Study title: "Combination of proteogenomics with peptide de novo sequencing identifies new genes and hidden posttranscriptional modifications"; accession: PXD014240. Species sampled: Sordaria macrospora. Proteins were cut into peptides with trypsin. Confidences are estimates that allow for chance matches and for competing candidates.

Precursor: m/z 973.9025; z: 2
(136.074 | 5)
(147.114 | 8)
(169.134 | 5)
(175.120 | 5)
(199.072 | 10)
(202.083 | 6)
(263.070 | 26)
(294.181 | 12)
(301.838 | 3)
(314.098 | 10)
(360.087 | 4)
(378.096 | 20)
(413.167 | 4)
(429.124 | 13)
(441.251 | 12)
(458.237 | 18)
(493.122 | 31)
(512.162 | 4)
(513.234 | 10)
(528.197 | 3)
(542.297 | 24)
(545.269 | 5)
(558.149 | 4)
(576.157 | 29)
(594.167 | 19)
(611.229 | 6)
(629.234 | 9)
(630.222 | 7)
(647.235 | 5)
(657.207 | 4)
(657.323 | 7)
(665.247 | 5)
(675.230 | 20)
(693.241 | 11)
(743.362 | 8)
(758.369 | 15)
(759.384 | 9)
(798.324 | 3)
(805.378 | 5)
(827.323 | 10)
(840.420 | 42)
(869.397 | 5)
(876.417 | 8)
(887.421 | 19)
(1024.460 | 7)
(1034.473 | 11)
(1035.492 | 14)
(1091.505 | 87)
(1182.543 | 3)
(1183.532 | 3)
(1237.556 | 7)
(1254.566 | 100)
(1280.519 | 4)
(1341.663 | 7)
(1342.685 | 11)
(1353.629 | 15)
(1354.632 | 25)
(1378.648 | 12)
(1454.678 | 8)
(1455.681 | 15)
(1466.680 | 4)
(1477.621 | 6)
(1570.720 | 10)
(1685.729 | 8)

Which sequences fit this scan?
M(ox)DDDTVYGFETDTFFK [secure, 99%]

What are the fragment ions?
147.114 -> y1 +K; 294.181 -> y2 +F; 441.251 -> y3 +F; 542.297 -> y4 +T; 657.323 -> y5 +D; 758.369 -> y6 +T; 887.421 -> y7 +E; 1034.473 -> y8 +F; 1091.505 -> y9 +G; 1254.566 -> y10 +Y; 1353.629 -> y11 +V; 1454.678 -> y12 +T; 263.070 -> b2 +M(ox)D; 378.096 -> b3 +D; 493.122 -> b4 +D; 594.167 -> b5 +T; 693.241 -> b6 +V; 869.397 -> y7-H2O; 1237.556 -> y10-NH3; 199.072 -> b2-CH4SO; 314.098 -> b3-CH4SO; 360.087 -> b3-H2O; 429.124 -> b4-CH4SO; 576.157 -> b5-H2O; 675.230 -> b6-H2O; 665.247 -> a6; 136.074 -> imm. Y; 1354.632 -> y11 M+1

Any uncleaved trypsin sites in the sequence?
No missed sites.

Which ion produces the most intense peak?
At m/z 1254.566: y10, corresponding to the last 10 residues (YGFETDTFFK), charge 1+.

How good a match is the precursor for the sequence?
Using the theoretical m/z of 973.9037, one obtains an error of -1.2 ppm.

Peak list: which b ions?
b2, b3, b4, b5 and b6.